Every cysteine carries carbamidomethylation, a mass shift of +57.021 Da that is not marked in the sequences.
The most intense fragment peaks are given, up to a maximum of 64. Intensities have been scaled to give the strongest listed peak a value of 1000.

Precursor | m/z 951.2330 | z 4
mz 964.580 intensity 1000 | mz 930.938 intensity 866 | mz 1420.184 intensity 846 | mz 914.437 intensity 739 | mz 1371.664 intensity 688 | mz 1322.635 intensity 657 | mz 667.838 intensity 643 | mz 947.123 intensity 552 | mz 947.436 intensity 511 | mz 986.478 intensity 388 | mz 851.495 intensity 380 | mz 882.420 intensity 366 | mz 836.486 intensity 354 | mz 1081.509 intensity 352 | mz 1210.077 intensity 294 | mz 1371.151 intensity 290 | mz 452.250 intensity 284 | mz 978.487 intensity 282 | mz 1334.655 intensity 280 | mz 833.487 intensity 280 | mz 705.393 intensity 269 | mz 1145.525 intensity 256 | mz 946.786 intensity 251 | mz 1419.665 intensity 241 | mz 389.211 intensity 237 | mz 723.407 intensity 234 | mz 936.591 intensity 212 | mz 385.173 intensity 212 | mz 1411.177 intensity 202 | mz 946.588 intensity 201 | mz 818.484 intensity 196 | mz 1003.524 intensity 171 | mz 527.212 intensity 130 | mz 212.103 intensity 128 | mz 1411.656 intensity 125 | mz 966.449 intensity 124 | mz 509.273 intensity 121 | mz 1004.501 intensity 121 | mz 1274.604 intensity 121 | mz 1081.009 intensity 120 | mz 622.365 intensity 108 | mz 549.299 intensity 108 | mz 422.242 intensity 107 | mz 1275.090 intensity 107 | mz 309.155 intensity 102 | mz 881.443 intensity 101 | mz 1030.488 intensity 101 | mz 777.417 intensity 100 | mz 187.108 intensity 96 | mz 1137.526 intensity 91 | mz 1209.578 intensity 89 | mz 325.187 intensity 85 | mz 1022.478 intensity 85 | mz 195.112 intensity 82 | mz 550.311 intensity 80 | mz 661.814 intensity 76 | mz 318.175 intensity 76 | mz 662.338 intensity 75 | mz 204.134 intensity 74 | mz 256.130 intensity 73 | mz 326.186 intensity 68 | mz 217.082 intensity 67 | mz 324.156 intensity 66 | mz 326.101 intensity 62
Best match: KPPNLSITIPPPEKETQAPGEQDSMLPEGFQNRR (prob. 90%)
PTMs: none
Calculated monoisotopic mass: 3800.9156 Da
Precursor mass error: -3.3 ppm
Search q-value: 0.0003
Protein: Inactive rhomboid protein 2 (RHBDF2, Q6PJF5)
Assigned peaks:
internal PP 195.112
internal PN 212.103
internal PPN 309.155
internal PPE 324.156
internal PNL 325.187
y6 2+ 389.211
internal PPNL 422.242
internal PPEK 452.250
internal PPNLS 509.273
internal PGEQD 527.212
y11 2+ 667.838
y6 777.417
b8-H2O 833.487
b8 851.495
y15 2+ 882.420
y24 3+ 914.437
y16 2+ 930.938
a9 936.591
b9-H2O 946.588
y25 3+ 946.786
y25 3+ isotope 947.123
b9 964.580
y17 2+ 966.449
y8-NH3 986.478
y8 1003.524
y18 2+ 1030.488
y19 2+ 1081.009
y20 2+ 1145.525
y21 2+ 1209.578
y23 2+ 1322.635
y11 1334.655
y24 2+ 1371.151
y24 2+ isotope 1371.664
y25-NH3 2+ 1411.177
y25 2+ 1419.665

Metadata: Sample organism: Homo sapiens. Conditions of this sample: material: cells (anti-HA immunoprecipitate); genotype: HA-iRhom2 wild type; treatment: KRAS G12V expression; medium: DMEM high glucose with 10% FBS; extract: anti-HA pull-down, on-bead tryptic digest. Cleaved with trypsin. Acquisition: HCD on Q Exactive.